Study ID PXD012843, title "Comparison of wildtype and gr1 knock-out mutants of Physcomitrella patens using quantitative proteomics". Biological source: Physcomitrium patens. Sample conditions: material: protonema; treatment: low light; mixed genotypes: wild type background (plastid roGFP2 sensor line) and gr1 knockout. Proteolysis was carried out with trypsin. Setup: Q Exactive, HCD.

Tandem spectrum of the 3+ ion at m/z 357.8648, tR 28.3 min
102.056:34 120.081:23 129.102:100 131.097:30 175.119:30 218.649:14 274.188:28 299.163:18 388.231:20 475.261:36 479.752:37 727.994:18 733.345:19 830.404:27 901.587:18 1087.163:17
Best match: IKPEESNVR, probability 99%
PTMs: none | Chemical formula: C45H78N14O16 | Mass error: +0.5 ppm | Share of listed intensity explained: 53% | Cleavages seen: 7 of 8 | Observed mass: 1070.573 Da
Fragment annotation: y1 = 175.119; y2 = 274.188; y3 = 388.231; y4 = 475.261; y6 = 733.345; y7 = 830.404; y8²⁺ = 479.752; b5²⁺ = 299.163; imm. E = 102.056